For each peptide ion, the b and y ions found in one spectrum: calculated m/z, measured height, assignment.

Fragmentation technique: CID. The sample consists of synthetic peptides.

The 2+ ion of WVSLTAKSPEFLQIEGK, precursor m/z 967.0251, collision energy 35
286.155/1%[b2] 333.177/2%[y3]
373.187/7%[b3] 437.245/1%[b8 2+]
446.261/8%[y4] 482.261/2%[y8 2+]
486.271/2%[b4] 530.787/1%[y9 2+]
550.293/1%[b10 2+] 574.303/8%[y10 2+]
574.320/8%[y5] 587.319/5%[b5]
638.351/5%[y11 2+] 658.356/9%[b6]
673.869/5%[y12 2+] 680.369/2%[b12 2+]
687.404/9%[y6] 724.393/6%[y13 2+]
744.398/7%[b13 2+] 780.935/8%[y14 2+]
786.451/14%[b7] 824.451/41%[y15 2+]
834.472/16%[y7] 865.462/7%[b15 2+]
873.483/37%[b8] 893.972/7%[b16 2+]
970.536/1%[b9] 1060.567/70%[y9]
1099.578/7%[b10] 1147.599/100%[y10]
1246.647/10%[b11] 1275.694/39%[y11]
1346.731/28%[y12] 1359.731/11%[b12]
1447.779/24%[y13] 1487.789/14%[b13]
1560.863/3%[y14] 1600.873/12%[b14]
1647.895/11%[y15] 1729.916/14%[b15]
1786.937/2%[b16]

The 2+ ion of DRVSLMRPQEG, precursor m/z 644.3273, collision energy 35
205.082/2%[y2] 272.135/1%[b2]
286.164/1%[b5 2+] 333.140/5%[y3]
359.171/2%[y6 2+] 371.204/1%[b3]
429.734/2%[b7 2+] 430.193/100%[y4]
458.236/1%[b4] 459.229/1%[y8 2+]
478.261/1%[b8 2+] 508.763/1%[y9 2+]
542.290/8%[b9 2+] 571.320/5%[b5]
586.294/6%[y5] 586.814/6%[y10 2+]
606.811/23%[b10 2+] 702.360/4%[b6]
717.335/1%[y6] 830.419/3%[y7]
858.461/68%[b7] 917.451/1%[y8]
955.514/2%[b8] 1016.519/1%[y9]
1083.573/8%[b9] 1172.620/1%[y10]
1212.615/1%[b10]

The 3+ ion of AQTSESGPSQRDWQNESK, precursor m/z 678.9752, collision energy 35
200.103/3%[b2] 234.145/1%[y2]
239.119/1%[y4 2+] 301.151/2%[b3]
303.148/1%[y5 2+] 363.187/1%[y3]
388.183/1%[b4] 396.188/1%[y6 2+]
477.230/1%[y4] 517.225/1%[b5]
531.752/1%[y8 2+] 565.265/1%[b11 2+]
595.781/1%[y9 2+] 604.257/1%[b6]
605.289/1%[y5] 639.297/1%[y10 2+]
661.279/9%[b7] 687.823/5%[y11 2+]
715.818/1%[b13 2+] 758.332/1%[b8]
759.850/10%[y13 2+] 779.848/1%[b14 2+]
791.368/1%[y6] 824.372/8%[y14 2+]
836.869/1%[b15 2+] 845.364/1%[b9]
867.888/40%[y15 2+] 906.395/1%[y7]
918.411/100%[y16 2+] 944.906/1%[b17 2+]
982.441/1%[y17 2+] 1062.496/1%[y8]
1129.523/1%[b11]

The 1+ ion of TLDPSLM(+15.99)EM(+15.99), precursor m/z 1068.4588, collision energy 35
330.166/1%[b3] 427.219/1%[b4]
442.131/18%[y3] 514.251/1%[b5]
555.215/9%[y4] 627.335/8%[b6]
642.247/3%[y5] 739.300/100%[y6]
774.370/25%[b7] 854.327/52%[y7]
903.413/36%[b8] 967.411/1%[y8]

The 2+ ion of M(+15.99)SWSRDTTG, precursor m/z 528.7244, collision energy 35
177.087/19%[y2] 235.075/29%[b2]
278.135/4%[y3] 390.161/1%[b6 2+]
393.162/6%[y4] 411.691/9%[y7 2+]
421.154/41%[b3] 440.685/21%[b7 2+]
455.207/2%[y8 2+] 491.208/100%[b8 2+]
508.186/8%[b4] 549.263/18%[y5]
636.295/78%[y6] 664.287/10%[b5]
779.314/15%[b6] 822.374/66%[y7]
880.362/74%[b7] 909.406/9%[y8]
981.409/1%[b8]

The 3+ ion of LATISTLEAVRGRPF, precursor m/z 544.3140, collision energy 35
166.086/7%[y1] 185.128/9%[b2]
210.124/1%[y3 2+] 263.139/6%[y2]
286.176/7%[b3] 366.219/2%[y6 2+]
399.260/7%[b4] 401.738/5%[y7 2+]
419.240/1%[y3] 466.259/8%[y8 2+]
476.262/2%[y4] 486.292/11%[b5]
522.801/49%[y9 2+] 573.325/39%[y10 2+]
578.340/2%[b11 2+] 587.340/2%[b6]
616.841/100%[y11 2+] 632.363/3%[y5]
673.383/38%[y12 2+] 700.424/3%[b7]
723.907/93%[y13 2+] 731.431/1%[y6]
759.425/17%[y14 2+] 802.468/1%[y7]
829.467/1%[b8] 900.504/1%[b9]
931.511/1%[y8] 999.572/1%[b10]
1155.673/1%[b11] 1212.695/1%[b12]

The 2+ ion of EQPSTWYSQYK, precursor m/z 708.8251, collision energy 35
258.108/9%[b2] 310.176/5%[y2]
355.161/1%[b3] 438.235/3%[y3]
442.193/1%[b4] 488.232/1%[y7 2+]
525.267/27%[y4] 543.241/5%[b5]
580.275/100%[y9 2+] 644.304/7%[y10 2+]
688.330/31%[y5] 729.320/1%[b6]
874.409/32%[y6] 892.384/2%[b7]
975.457/8%[y7] 979.416/1%[b8]
1062.489/2%[y8] 1107.474/1%[b9]
1159.542/47%[y9] 1270.537/1%[b10]
1287.600/1%[y10]

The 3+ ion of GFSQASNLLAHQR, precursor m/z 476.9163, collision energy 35
175.119/1%[y1] 205.097/10%[b2]
220.622/1%[y3 2+] 256.140/1%[y4 2+]
292.129/4%[b3] 303.178/1%[y2]
312.682/2%[y5 2+] 369.224/1%[y6 2+]
420.188/4%[b4] 426.246/3%[y7 2+]
440.236/4%[y3] 469.762/21%[y8 2+]
491.225/3%[b5] 505.281/25%[y9 2+]
511.274/2%[y4] 563.786/1%[b11 2+]
569.310/14%[y10 2+] 578.257/3%[b6]
612.826/100%[y11 2+] 624.358/2%[y5]
627.815/1%[b12 2+] 686.360/3%[y12 2+]
692.300/2%[b7] 737.442/1%[y6]
805.384/1%[b8] 851.485/1%[y7]
918.468/1%[b9] 989.505/1%[b10]